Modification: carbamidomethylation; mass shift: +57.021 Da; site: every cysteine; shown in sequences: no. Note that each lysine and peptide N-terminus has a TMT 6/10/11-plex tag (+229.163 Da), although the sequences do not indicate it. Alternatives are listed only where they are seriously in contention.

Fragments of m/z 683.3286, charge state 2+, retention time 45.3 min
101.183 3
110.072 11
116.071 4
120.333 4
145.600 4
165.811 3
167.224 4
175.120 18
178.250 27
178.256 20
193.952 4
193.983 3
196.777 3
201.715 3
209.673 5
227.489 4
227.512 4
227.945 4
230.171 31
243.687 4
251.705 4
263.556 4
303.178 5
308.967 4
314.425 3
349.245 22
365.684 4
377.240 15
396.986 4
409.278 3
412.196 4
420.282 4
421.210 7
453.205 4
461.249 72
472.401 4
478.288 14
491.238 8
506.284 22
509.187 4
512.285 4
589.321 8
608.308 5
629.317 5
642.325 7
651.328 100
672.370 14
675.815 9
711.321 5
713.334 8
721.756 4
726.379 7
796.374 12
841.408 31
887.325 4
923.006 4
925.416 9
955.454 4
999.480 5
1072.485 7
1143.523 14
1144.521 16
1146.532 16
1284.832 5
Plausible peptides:
- FEM[+15.9949]HDGTQR - 99%
Backbone bonds with an ion: 6 of 8
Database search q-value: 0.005
Source protein: Flagellar protein FlaG protein (Dhaf_4190, B8FTV5)
Neutral mass: 1364.643 Da
Order not shown by the fragments: H4-D5, G6-T7
Peak labels: 110.072 is immonium H, 175.120 is y1, 230.171 is cleaved tag, 303.178 is y2, 349.245 is a1, 377.240 is b1, 453.205 is b5++, 461.249 is y4, 478.288 is a2, 506.284 is b2, 589.321 is b3-CH4SO, 651.328 is p-CH4SO++, 713.334 is y6, 726.379 is b4-CH4SO, 796.374 is y7-CH4SO, 841.408 is b5-CH4SO, 925.416 is y8-CH4SO, 999.480 is b7-CH4SO

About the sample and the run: The biological material was derived from Desulfitobacterium hafniense DCB-2. Recorded for this sample: strain: DCB-2; material: cells; extract: OFF-Gel peptide fraction; fraction: 04. The digesting enzyme was trypsin. Run on Orbitrap Fusion Lumos, fragmented with HCD.